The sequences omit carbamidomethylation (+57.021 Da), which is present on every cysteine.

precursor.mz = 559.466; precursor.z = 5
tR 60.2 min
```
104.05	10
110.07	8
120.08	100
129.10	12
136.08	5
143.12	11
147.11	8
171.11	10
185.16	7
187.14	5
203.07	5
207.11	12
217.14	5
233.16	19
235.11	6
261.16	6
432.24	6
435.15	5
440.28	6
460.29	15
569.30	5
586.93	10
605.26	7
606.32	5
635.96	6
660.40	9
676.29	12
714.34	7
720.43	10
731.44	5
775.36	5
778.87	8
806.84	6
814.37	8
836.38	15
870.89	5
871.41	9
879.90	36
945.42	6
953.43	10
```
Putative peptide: VAFDGDAVLFSDESEHFTKEHGLDK
ID confidence: 99%
Modified residues: none
Calculated mass: 2792.2930 Da
Matched intensity: 75%
Bond coverage: 12 of 24
Organism: Homo sapiens
Peak labels: 147.11 y1, 432.24 y4, 569.30 y5, 714.34 y12^2, 778.87 y13^2, 836.38 y14^2, 879.90 y15^2, 586.93 y15^3, 953.43 y16^2, 635.96 y16^3, 171.11 b2, 605.26 b6, 676.29 b7, 775.36 b8, 129.10 y1-H2O, 870.89 y15-H2O^2, 143.12 a2, 203.07 int(SD), 207.11 int(FS-CO), 233.16 int(LF-CO), 235.11 int(FS), 261.16 int(LF), 435.15 int(FDGD), 110.07 imm. H, 120.08 imm. F

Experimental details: This one is from Homo sapiens. Experimental condition: material: ejaculated spermatozoa. Proteins were proteolysed with trypsin. The fragments were produced by HCD.